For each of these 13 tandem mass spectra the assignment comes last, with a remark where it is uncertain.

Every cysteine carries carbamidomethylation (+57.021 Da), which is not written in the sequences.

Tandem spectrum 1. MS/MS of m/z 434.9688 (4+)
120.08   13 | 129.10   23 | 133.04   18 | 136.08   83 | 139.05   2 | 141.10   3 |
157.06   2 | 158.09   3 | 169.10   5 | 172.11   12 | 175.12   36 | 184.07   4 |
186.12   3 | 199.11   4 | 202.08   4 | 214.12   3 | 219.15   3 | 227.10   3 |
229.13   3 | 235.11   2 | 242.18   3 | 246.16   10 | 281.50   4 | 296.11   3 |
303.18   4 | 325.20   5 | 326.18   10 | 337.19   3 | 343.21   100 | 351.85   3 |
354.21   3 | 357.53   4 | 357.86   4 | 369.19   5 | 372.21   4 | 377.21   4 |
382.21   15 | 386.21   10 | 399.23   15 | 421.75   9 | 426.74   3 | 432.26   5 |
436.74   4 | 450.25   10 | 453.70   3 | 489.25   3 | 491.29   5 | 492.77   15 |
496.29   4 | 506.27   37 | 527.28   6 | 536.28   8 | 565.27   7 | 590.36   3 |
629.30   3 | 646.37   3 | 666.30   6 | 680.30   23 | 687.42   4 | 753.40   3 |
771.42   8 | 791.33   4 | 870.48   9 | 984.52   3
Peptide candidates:
- LKGHTSFVNSCYPAR (confidence 0.99)
Elemental formula: C76H117N23O22S; Precursor error: -0.2 ppm; Intensity explained: 70%; Protein: U5 small nuclear ribonucleoprotein 40 kDa protein (Snrnp40, Q6PE01); Species: Mus musculus; Neutral mass: 1735.846 Da; Order not fixed by the main ion series: L1-K2, G3-F7
Assignments: [(120.08, "imm(F)"), (133.04, "imm(C(cam))"), (136.08, "imm(Y)"), (141.10, "b_3-H2O++"), (158.09, "y_1-NH3"), (169.10, "internal PA"), (172.11, "y_3++"), (175.12, "y_1"), (184.07, "internal NS-H2O"), (186.12, "internal KG"), (202.08, "internal NS"), (214.12, "internal VN"), (229.13, "y_2-NH3"), (235.11, "internal SF"), (242.18, "b_2"), (246.16, "y_2"), (325.20, "y_3-H2O"), (326.18, "y_3-NH3"), (343.21, "y_3"), (357.86, "b_10+++"), (377.21, "b_7-H2O++"), (386.21, "b_7++"), (426.74, "b_8-H2O++"), (489.25, "y_4-NH3"), (492.77, "b_9++"), (506.27, "y_4"), (527.28, "b_10-H2O++"), (536.28, "b_10++"), (666.30, "y_5"), (771.42, "b_7"), (870.48, "b_8"), (984.52, "b_9")]

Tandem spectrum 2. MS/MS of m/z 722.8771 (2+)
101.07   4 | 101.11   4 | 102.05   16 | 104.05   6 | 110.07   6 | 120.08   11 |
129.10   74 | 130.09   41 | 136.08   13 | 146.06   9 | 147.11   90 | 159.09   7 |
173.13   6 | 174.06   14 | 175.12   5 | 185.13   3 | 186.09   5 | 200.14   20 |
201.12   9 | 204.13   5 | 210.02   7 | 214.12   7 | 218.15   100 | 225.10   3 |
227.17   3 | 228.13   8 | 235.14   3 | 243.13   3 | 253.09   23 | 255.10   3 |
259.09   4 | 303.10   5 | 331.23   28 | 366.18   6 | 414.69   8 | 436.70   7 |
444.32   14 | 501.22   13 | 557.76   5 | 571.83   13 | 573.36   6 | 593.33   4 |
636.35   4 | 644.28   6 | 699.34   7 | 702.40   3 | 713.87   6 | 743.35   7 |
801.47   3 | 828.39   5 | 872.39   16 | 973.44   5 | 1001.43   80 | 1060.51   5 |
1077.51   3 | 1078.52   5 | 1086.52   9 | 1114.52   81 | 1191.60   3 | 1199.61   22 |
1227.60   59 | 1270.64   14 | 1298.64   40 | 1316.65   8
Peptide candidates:
- [+42.0106]-MEGQRVEELLAK (confidence 0.99)
Elemental formula: C61H105N17O21S; Precursor error: +0.3 ppm; Intensity explained: 84%; Protein: Ribosome biogenesis regulatory protein homolog (Rrs1, Q9CYH6); Species: Mus musculus; Neutral mass: 1443.740 Da; Order not fixed by the main ion series: G3-R5
Assignments: [(101.07, "imm(Q)"), (101.11, "imm(K)"), (102.05, "imm(E)"), (104.05, "imm(M)"), (129.10, "y_1-H2O"), (130.09, "y_1-NH3"), (146.06, "a_1"), (147.11, "y_1"), (174.06, "b_1"), (185.13, "internal LA"), (186.09, "internal GQ"), (200.14, "y_2-H2O"), (201.12, "y_2-NH3"), (218.15, "y_2"), (227.17, "internal LL"), (243.13, "internal EL"), (259.09, "internal EE"), (303.10, "b_2"), (331.23, "y_3"), (436.70, "b_7++"), (444.32, "y_4"), (501.22, "b_8++"), (557.76, "b_9++"), (571.83, "y_10++"), (573.36, "y_5"), (636.35, "y_11++"), (644.28, "b_5"), (702.40, "y_6"), (713.87, "precursor-H2O++"), (743.35, "b_6"), (801.47, "y_7"), (872.39, "b_7"), (973.44, "a_8"), (1001.43, "b_8"), (1086.52, "a_9"), (1114.52, "b_9"), (1199.61, "a_10"), (1227.60, "b_10"), (1270.64, "a_11"), (1298.64, "b_11")]

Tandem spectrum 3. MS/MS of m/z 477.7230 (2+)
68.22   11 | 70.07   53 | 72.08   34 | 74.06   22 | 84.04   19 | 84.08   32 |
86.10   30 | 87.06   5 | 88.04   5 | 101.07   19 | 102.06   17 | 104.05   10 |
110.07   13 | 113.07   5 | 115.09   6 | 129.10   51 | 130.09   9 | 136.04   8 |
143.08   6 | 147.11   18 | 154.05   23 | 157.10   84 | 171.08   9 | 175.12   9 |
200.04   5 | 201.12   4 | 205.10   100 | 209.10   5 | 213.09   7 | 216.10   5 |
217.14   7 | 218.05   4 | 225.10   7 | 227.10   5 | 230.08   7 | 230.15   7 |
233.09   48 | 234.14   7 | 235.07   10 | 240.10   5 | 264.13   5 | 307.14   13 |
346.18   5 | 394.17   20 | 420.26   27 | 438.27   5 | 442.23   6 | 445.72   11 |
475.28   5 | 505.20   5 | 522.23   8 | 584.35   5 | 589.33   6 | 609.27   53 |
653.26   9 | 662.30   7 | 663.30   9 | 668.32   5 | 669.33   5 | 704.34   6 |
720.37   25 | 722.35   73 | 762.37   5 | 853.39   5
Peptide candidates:
- TMLSQSCK (confidence 0.99)
Elemental formula: C37H67N11O14S2; Precursor error: +0.4 ppm; Intensity explained: 53%; Protein: TATA box-binding protein-associated factor RNA polymerase I subunit A (Taf1a, P97357); Species: Mus musculus; Neutral mass: 953.431 Da; Order not fixed by the main ion series: none
Assignments: [(74.06, "a_1"), (84.04, "imm(Q-NH3)"), (84.08, "imm(K-NH3)"), (86.10, "imm(L/I)"), (101.07, "imm(Q)"), (104.05, "imm(M)"), (129.10, "y_1-H2O"), (130.09, "y_1-NH3"), (147.11, "y_1"), (201.12, "internal LS"), (205.10, "a_2"), (216.10, "internal SQ"), (233.09, "b_2"), (307.14, "y_2"), (346.18, "b_3"), (394.17, "y_3"), (505.20, "y_4-NH3"), (522.23, "y_4"), (609.27, "y_5"), (704.34, "y_6-H2O"), (722.35, "y_6"), (853.39, "y_7")]

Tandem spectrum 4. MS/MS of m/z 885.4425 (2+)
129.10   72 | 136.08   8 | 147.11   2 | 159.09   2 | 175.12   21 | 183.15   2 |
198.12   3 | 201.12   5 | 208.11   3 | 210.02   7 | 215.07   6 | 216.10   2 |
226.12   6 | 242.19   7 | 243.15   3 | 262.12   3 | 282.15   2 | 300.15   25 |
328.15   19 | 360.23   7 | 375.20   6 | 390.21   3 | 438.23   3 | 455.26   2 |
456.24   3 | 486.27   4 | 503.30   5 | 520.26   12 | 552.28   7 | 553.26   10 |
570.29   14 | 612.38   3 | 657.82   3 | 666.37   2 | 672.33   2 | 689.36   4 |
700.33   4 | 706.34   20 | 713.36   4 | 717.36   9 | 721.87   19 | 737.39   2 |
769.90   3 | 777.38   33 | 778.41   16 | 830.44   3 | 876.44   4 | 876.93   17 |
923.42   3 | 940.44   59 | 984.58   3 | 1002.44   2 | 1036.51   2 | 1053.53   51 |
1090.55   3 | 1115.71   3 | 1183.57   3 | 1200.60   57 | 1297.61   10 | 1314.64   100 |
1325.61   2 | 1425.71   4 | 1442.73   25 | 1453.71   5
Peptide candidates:
- [+42.0106]-GDIKNFLYAWCGKR (confidence 0.99)
Elemental formula: C81H120N22O21S; Precursor error: -0.8 ppm; Intensity explained: 82%; Protein: ATP-dependent RNA helicase A (Dhx9, O70133); Species: Mus musculus; Neutral mass: 1768.870 Da; Order not fixed by the main ion series: G1-D2, G12-K13
Assignments: [(136.08, "imm(Y)"), (159.09, "imm(W)"), (175.12, "y_1"), (215.07, "b_2"), (242.19, "internal IK"), (243.15, "internal KN"), (262.12, "internal NF"), (300.15, "a_3"), (328.15, "b_3"), (360.23, "y_3"), (375.20, "internal NFL"), (390.21, "internal KNF"), (438.23, "b_4-H2O"), (456.24, "b_4"), (503.30, "internal IKNF"), (520.26, "y_4"), (552.28, "b_5-H2O"), (553.26, "b_5-NH3"), (570.29, "b_5"), (657.82, "y_10++"), (689.36, "a_6"), (700.33, "b_6-NH3"), (706.34, "y_5"), (713.36, "y_11-NH3++"), (717.36, "b_6"), (721.87, "y_11++"), (769.90, "y_12-NH3++"), (777.38, "y_6"), (778.41, "y_12++"), (830.44, "b_7"), (876.44, "precursor-H2O++"), (876.93, "precursor-NH3++"), (923.42, "y_7-NH3"), (940.44, "y_7"), (1053.53, "y_8"), (1183.57, "y_9-NH3"), (1200.60, "y_9"), (1297.61, "y_10-NH3"), (1314.64, "y_10"), (1425.71, "y_11-NH3"), (1442.73, "y_11")]

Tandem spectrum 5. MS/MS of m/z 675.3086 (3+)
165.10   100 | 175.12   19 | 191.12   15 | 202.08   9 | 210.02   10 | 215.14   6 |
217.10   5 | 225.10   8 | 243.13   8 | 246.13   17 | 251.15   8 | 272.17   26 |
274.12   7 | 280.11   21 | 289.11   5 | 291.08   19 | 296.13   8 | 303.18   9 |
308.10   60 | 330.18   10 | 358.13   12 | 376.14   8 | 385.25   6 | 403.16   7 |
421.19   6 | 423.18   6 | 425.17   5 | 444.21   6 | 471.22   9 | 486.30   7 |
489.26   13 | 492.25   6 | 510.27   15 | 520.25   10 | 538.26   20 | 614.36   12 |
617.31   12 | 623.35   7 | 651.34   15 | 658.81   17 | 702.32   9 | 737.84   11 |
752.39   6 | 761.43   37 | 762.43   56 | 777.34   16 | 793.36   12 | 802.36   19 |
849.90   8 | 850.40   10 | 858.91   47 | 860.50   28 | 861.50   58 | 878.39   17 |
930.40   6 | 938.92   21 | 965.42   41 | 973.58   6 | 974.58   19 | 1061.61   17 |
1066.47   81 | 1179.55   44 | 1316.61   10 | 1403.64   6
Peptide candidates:
- FCLEASHLTSTCQWQR (confidence 0.99)
Elemental formula: C86H130N26O27S2; Precursor error: -0.0 ppm; Intensity explained: 51%; Protein: A-kinase anchor protein 17B (Akap17b, A2A3V1); Species: Mus musculus; Neutral mass: 2022.904 Da; Order not fixed by the main ion series: none
Assignments: [(175.12, "y_1"), (215.14, "internal LT"), (225.10, "internal SH"), (243.13, "internal LE"), (246.13, "internal CL-CO"), (251.15, "internal HL"), (274.12, "internal CL"), (280.11, "a_2"), (296.13, "internal ASH"), (303.18, "y_2"), (308.10, "b_2"), (403.16, "internal CLE"), (421.19, "b_3"), (423.18, "b_7++"), (425.17, "internal EASH"), (489.26, "y_3"), (617.31, "y_4"), (658.81, "y_10++"), (702.32, "y_11++"), (737.84, "y_12++"), (777.34, "y_5"), (793.36, "y_13-H2O++"), (802.36, "y_13++"), (849.90, "y_14-H2O++"), (850.40, "y_14-NH3++"), (858.91, "y_14++"), (878.39, "y_6"), (930.40, "y_15-NH3++"), (938.92, "y_15++"), (965.42, "y_7"), (1066.47, "y_8"), (1179.55, "y_9"), (1316.61, "y_10"), (1403.64, "y_11")]

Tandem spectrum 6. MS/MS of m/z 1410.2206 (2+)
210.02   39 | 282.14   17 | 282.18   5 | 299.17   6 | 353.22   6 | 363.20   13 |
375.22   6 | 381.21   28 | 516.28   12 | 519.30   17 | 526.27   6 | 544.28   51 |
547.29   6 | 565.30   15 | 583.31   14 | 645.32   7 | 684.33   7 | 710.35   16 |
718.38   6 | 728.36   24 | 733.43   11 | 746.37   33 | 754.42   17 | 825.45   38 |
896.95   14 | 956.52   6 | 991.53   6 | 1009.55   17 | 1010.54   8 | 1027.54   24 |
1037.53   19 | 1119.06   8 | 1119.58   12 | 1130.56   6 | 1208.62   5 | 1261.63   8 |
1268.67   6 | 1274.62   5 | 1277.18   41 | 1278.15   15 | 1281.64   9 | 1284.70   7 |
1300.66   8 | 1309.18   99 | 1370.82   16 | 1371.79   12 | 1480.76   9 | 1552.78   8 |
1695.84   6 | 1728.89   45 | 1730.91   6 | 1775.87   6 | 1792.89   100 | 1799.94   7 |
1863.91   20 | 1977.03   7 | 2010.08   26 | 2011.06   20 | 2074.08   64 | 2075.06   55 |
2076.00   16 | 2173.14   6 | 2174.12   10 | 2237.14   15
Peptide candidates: not identified
Neutral mass: 2818.427 Da

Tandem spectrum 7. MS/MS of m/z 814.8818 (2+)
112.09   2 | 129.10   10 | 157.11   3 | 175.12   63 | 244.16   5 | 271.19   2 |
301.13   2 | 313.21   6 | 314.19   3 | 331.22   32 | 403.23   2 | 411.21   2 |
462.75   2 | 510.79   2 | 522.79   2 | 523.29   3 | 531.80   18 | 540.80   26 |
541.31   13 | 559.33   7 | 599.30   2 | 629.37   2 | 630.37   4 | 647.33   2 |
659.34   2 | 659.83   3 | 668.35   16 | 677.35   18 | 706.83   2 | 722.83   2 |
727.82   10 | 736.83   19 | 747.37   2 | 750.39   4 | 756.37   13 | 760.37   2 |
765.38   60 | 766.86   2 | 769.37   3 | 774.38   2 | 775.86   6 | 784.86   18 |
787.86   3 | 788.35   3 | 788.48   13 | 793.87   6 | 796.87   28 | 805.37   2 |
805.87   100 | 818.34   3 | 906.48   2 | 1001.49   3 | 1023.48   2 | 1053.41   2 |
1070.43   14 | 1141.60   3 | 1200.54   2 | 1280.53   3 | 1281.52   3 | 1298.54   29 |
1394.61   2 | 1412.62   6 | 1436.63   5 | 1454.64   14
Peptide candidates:
- CDSADLRHDIDRR (confidence 0.98)
Elemental formula: C63H105N25O24S; Precursor error: +0.3 ppm; Intensity explained: 60%; Protein: Bcl-2-associated transcription factor 1 (Bclaf1, Q8K019); Species: Mus musculus; Neutral mass: 1627.749 Da; Order not fixed by the main ion series: C1-D2, S3-D5, L6-R7, H8-D9, I10-D11
Assignments: [(112.09, "imm(R-NH3)"), (157.11, "y_1-H2O"), (175.12, "y_1"), (313.21, "y_2-H2O"), (314.19, "y_2-NH3"), (331.22, "y_2"), (531.80, "y_8-H2O++"), (540.80, "y_8++"), (541.31, "y_4-H2O"), (559.33, "y_4"), (668.35, "y_11-H2O++"), (677.35, "y_11++"), (727.82, "b_12++"), (805.87, "precursor-H2O++"), (818.34, "b_7"), (1053.41, "b_9-NH3"), (1070.43, "b_9"), (1280.53, "b_11-H2O"), (1281.52, "b_11-NH3"), (1298.54, "b_11"), (1436.63, "b_12-H2O"), (1454.64, "b_12")]

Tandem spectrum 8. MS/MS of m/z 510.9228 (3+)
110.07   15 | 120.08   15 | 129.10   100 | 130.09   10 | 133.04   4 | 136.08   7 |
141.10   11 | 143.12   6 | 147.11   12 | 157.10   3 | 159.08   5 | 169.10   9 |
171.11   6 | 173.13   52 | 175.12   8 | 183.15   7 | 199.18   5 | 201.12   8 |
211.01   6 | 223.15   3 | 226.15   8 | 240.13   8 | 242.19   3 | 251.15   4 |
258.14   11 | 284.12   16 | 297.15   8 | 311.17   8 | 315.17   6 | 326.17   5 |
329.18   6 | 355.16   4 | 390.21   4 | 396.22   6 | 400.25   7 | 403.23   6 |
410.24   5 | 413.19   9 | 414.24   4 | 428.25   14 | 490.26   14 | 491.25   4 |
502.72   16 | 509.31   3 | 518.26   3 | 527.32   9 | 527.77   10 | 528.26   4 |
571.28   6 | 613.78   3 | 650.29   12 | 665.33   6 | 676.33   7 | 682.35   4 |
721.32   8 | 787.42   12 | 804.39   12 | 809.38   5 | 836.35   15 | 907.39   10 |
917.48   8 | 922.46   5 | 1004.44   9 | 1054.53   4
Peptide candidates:
- VGLSAVPADACSGAQK (confidence 0.99)
Elemental formula: C63H107N19O23S; Precursor error: -2.8 ppm; Intensity explained: 63%; Protein: N-acylneuraminate cytidylyltransferase (Cmas, Q99KK2); Species: Mus musculus; Neutral mass: 1529.747 Da; Order not fixed by the main ion series: V1-G2, L3-A5, G13-Q15
Assignments: [(129.10, "a_2"), (130.09, "y_1-NH3"), (133.04, "imm(C(cam))"), (141.10, "internal PA-CO"), (143.12, "internal GL-CO"), (147.11, "y_1"), (157.10, "b_2"), (159.08, "internal SA"), (169.10, "internal PA"), (171.11, "internal GL"), (173.13, "internal LS-CO"), (201.12, "internal LS"), (242.19, "a_3"), (258.14, "y_2-NH3"), (284.12, "internal PAD"), (329.18, "y_3-NH3"), (355.16, "internal PADA"), (400.25, "a_5"), (403.23, "y_4"), (410.24, "b_5-H2O"), (428.25, "b_5"), (490.26, "y_5"), (502.72, "y_10++"), (509.31, "b_6-H2O"), (527.32, "b_6"), (650.29, "y_6"), (721.32, "y_7"), (836.35, "y_8"), (907.39, "y_9"), (1004.44, "y_10")]

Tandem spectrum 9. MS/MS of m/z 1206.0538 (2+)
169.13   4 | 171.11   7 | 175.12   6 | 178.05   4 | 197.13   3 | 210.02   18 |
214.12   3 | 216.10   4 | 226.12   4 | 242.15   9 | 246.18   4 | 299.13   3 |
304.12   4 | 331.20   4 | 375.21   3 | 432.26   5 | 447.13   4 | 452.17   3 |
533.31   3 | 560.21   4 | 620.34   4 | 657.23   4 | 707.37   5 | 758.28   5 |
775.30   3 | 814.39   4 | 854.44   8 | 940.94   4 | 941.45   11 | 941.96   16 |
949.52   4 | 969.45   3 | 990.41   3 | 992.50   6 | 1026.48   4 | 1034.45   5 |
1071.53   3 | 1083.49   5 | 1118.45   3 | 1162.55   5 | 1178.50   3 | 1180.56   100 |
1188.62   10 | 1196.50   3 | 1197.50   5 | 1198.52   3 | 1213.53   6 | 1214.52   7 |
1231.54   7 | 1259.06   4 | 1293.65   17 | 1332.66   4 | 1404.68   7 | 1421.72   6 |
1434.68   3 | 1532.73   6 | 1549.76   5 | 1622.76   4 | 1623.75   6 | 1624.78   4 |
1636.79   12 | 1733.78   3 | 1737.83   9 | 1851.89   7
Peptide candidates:
- GDNCLNTSQQLPGGDFSSTWVK (confidence 0.99)
Elemental formula: C102H155N29O37S; Precursor error: +2.9 ppm; Intensity explained: 61%; Protein: Kinesin-like protein KIF20B (Kif20b, Q80WE4); Species: Mus musculus; Neutral mass: 2410.093 Da; Order not fixed by the main ion series: G1-C4, V21-K22
Assignments: [(216.10, "internal NT"), (242.15, "internal QL"), (246.18, "y_2"), (432.26, "y_3"), (447.13, "b_4"), (533.31, "y_4"), (560.21, "b_5"), (620.34, "y_5"), (657.23, "b_6-NH3"), (707.37, "y_6"), (758.28, "b_7-NH3"), (775.30, "b_7"), (854.44, "y_7"), (969.45, "y_8"), (990.41, "b_9"), (1026.48, "y_9"), (1083.49, "y_10"), (1118.45, "b_10"), (1162.55, "y_11-H2O"), (1180.56, "y_11"), (1213.53, "b_11-H2O"), (1214.52, "b_11-NH3"), (1231.54, "b_11"), (1293.65, "y_12"), (1404.68, "y_13-NH3"), (1421.72, "y_13"), (1532.73, "y_14-NH3"), (1549.76, "y_14"), (1636.79, "y_15"), (1737.83, "y_16"), (1851.89, "y_17")]

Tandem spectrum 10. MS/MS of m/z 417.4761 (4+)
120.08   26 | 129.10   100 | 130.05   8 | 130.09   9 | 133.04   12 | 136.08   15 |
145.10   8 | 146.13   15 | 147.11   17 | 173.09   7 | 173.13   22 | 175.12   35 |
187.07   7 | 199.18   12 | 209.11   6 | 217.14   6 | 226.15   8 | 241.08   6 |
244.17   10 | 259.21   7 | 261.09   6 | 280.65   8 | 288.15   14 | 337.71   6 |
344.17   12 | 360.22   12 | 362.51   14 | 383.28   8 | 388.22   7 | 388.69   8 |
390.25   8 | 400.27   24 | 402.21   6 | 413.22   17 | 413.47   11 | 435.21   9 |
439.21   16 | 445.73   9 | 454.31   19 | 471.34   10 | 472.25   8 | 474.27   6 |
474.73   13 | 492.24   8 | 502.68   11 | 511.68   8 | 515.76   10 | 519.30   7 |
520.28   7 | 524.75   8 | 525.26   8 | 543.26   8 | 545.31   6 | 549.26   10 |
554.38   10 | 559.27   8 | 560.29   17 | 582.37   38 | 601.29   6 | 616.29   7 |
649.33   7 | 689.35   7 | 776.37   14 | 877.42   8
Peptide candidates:
- RLLAQHATSECPKR (confidence 0.99)
Elemental formula: C69H119N25O21S; Precursor error: +1.2 ppm; Intensity explained: 37%; Protein: TNF receptor-associated factor 4 (Traf4, Q61382); Species: Mus musculus; Neutral mass: 1665.875 Da; Order not fixed by the main ion series: R1-L3, P12-K13
Assignments: [(133.04, "imm(C(cam))"), (175.12, "y_1"), (280.65, "y_4++"), (360.22, "b_6++"), (362.51, "y_9+++"), (383.28, "b_3"), (388.69, "y_6++"), (400.27, "y_3"), (413.22, "precursor-NH3++++"), (413.47, "precursor-NH3++++ iso1"), (439.21, "y_7++"), (454.31, "b_4"), (474.73, "y_8++"), (543.26, "y_9++"), (554.38, "a_5"), (560.29, "y_4"), (582.37, "b_5"), (689.35, "y_5"), (776.37, "y_6"), (877.42, "y_7")]

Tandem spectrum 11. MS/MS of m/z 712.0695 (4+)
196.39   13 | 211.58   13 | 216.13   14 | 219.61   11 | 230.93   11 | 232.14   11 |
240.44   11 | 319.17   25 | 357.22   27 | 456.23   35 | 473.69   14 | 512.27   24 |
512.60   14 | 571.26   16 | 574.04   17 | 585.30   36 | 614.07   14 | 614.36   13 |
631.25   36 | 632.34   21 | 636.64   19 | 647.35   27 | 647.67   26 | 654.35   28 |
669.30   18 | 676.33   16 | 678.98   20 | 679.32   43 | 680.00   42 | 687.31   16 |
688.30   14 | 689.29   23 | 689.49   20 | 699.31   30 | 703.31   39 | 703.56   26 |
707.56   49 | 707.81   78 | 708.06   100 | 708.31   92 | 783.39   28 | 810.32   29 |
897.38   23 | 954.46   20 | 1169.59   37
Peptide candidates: no reliable match
Neutral mass: 2844.249 Da

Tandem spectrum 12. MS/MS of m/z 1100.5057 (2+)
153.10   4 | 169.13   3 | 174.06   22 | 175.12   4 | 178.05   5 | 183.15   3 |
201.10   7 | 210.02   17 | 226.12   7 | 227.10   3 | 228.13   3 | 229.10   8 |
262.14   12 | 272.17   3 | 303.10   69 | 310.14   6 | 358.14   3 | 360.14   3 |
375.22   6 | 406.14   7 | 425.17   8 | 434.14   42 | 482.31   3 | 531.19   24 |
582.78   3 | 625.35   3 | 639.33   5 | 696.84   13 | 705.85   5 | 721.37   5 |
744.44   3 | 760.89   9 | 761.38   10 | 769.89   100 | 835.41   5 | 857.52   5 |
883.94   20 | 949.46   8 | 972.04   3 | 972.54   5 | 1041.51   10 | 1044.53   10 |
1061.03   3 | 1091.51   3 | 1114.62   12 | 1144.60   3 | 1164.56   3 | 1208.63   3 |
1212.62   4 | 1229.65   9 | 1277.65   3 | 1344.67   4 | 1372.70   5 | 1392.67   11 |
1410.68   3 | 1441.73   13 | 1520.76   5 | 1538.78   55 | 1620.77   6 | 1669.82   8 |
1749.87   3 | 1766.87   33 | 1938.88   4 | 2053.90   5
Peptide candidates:
- [+42.0106]-MEMPMPPDDQELRNVIDK (confidence 0.99)
Elemental formula: C92H150N24O32S3; Precursor error: -1.9 ppm; Intensity explained: 77%; Protein: Calcium homeostasis endoplasmic reticulum protein (Cherp, Q8CGZ0); Species: Mus musculus; Neutral mass: 2198.997 Da; Order not fixed by the main ion series: Q10-E11, R13-V15
Assignments: [(174.06, "b_1"), (201.10, "internal MP-CO"), (229.10, "internal MP"), (262.14, "y_2"), (303.10, "b_2"), (310.14, "internal PPD"), (358.14, "internal EMP"), (360.14, "internal MPM"), (375.22, "y_3"), (406.14, "a_3"), (425.17, "internal PPDD"), (434.14, "b_3"), (531.19, "b_4"), (721.37, "y_12++"), (744.44, "y_6"), (760.89, "y_13-H2O++"), (761.38, "y_13-NH3++"), (769.89, "y_13++"), (835.41, "y_14++"), (857.52, "y_7"), (883.94, "y_15++"), (949.46, "y_16++"), (1114.62, "y_9"), (1212.62, "y_10-NH3"), (1229.65, "y_10"), (1344.67, "y_11"), (1441.73, "y_12"), (1520.76, "y_13-H2O"), (1538.78, "y_13"), (1669.82, "y_14"), (1766.87, "y_15"), (1938.88, "b_16"), (2053.90, "b_17")]

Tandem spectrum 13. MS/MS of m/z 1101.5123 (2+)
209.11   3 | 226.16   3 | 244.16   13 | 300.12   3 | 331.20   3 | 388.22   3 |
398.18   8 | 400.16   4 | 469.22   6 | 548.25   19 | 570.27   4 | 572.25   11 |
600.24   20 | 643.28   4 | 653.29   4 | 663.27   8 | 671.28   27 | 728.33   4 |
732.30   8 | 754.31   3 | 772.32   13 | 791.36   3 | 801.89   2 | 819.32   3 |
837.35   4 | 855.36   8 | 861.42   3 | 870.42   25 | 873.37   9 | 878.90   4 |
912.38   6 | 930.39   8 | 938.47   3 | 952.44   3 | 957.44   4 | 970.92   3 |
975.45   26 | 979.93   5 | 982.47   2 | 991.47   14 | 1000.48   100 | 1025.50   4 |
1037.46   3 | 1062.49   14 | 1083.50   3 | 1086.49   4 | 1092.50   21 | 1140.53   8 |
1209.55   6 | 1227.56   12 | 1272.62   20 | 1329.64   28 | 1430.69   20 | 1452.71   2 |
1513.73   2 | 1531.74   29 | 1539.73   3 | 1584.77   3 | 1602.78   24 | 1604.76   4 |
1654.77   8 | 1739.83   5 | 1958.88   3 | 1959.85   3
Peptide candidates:
- SDPYHATTGPLSPSKDCGSPK (confidence 0.99)
Elemental formula: C93H144N26O34S; Precursor error: +1.9 ppm; Intensity explained: 90%; Protein: Gap junction alpha-1 protein (Gja1, P23242); Species: Mus musculus; Neutral mass: 2201.010 Da; Order not fixed by the main ion series: S1-D2, P10-L11, P13-S14, P20-K21
Assignments: [(209.11, "internal HA"), (226.16, "y_2-H2O"), (244.16, "y_2"), (300.12, "b_3"), (331.20, "y_3"), (388.22, "y_4"), (398.18, "internal PYH"), (469.22, "internal PYHA"), (548.25, "y_5"), (570.27, "internal PYHAT"), (572.25, "a_5"), (600.24, "b_5"), (643.28, "a_6"), (663.27, "y_6"), (671.28, "b_6"), (754.31, "b_7-H2O"), (772.32, "b_7"), (791.36, "y_7"), (801.89, "y_16++"), (855.36, "b_8-H2O"), (861.42, "y_17-H2O++"), (870.42, "y_17++"), (873.37, "b_8"), (912.38, "b_9-H2O"), (930.39, "b_9"), (957.44, "y_9-H2O"), (970.92, "b_19-H2O++"), (975.45, "y_9"), (979.93, "b_19++"), (991.47, "y_19-H2O++"), (1000.48, "y_19++"), (1062.49, "y_10"), (1092.50, "precursor-H2O++"), (1140.53, "b_11"), (1209.55, "b_12-H2O"), (1227.56, "b_12"), (1272.62, "y_12"), (1329.64, "y_13"), (1430.69, "y_14"), (1513.73, "y_15-H2O"), (1531.74, "y_15"), (1539.73, "b_15"), (1584.77, "y_16-H2O"), (1602.78, "y_16"), (1654.77, "b_16"), (1739.83, "y_17")]

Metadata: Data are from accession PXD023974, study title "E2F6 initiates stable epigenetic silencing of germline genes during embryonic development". This one is from Mus musculus. The spectra were recorded on Q Exactive Plus.